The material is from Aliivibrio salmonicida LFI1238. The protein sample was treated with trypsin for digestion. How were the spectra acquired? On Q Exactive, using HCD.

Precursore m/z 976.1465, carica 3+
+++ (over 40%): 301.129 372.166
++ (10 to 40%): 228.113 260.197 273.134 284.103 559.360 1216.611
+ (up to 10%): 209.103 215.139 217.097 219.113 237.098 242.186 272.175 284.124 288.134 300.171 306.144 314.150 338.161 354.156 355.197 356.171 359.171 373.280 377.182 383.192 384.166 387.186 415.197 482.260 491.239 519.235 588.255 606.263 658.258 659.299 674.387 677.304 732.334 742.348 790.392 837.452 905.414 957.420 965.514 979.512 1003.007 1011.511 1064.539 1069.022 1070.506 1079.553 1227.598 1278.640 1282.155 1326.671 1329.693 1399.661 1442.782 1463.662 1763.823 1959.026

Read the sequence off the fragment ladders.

Precursor (3+) at m/z 976.1465: neutral mass 2925.418 Da.

y ions read from the C-terminal end; the starting point is water plus a proton (19.018):
y2 260.197: +241.179 = perhaps K + L/I (order unknown)
y3 373.280: +113.083 = L/I
y4 559.360: +186.080 = W
y5 674.387: +115.027 = D
y6 837.452: +163.065 = Y
y7 965.514: +128.062 = Q
y8 1079.553: +114.039 = N
y9 1216.611: +137.058 = H
y10 1329.693: +113.082 = L/I
y11 1442.782: +113.089 = L/I
From: last y ion; to: whole peptide (MH+); difference: 1483.64 = a gap of unknown composition

b ladder, read from the N-terminal end, beginning with a proton (1.007):
b2 301.129: +300.122 = perhaps H + Y, or N + W (order unknown)
b3 372.166: +71.037 = A
b4 519.235: +147.069 = F
b5 606.263: +87.028 = S
b6 677.304: +71.041 = A
b7 790.392: +113.088 = L/I
b8 905.414: +115.022 = D

Given the precursor mass, the b ion at 905.414 and the y ion at 1442.782 break bonds that are 579.24 apart: a gap of unknown composition

From these steps alone: (300.122 Da)AFSALD(579.24 Da)LLHNQYDWL(241.179 Da). L is written for L/I.

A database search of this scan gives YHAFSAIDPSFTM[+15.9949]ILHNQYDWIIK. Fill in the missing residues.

The gap of 300.122 is YH, calculated 300.122.
The gap of 579.24 is PSFTM[+15.9949], calculated 579.236.
The gap of 241.179 is IK, calculated 241.179.
Calculated mass 2925.416 Da; observed 2925.418 Da.

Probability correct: 99%
Peaks accounted for: [(209.10, "internal-HA"), (219.11, "internal-AF"), (242.19, "y2-H2O"), (260.20, "y2"), (272.18, "internal-WI-CO"), (273.13, "a2"), (288.13, "internal-AFS-H2O"), (300.17, "internal-WI"), (301.13, "b2"), (306.14, "internal-AFS"), (354.16, "b3-H2O"), (356.17, "internal-HAF"), (372.17, "b3"), (373.28, "y3"), (377.18, "internal-AFSA"), (387.19, "internal-SAID"), (415.20, "internal-DWI"), (491.24, "a4"), (519.24, "b4"), (559.36, "y4"), (588.26, "b5-H2O"), (606.26, "b5"), (659.30, "b6-H2O"), (674.39, "y5"), (677.30, "b6"), (790.39, "b7"), (837.45, "y6"), (905.41, "b8"), (965.51, "y7"), (979.51, "y16-CH4SO^2"), (1003.01, "y16-NH3^2"), (1011.51, "y16^2"), (1069.02, "y17^2"), (1079.55, "y8"), (1216.61, "y9"), (1329.69, "y10"), (1442.78, "y11")]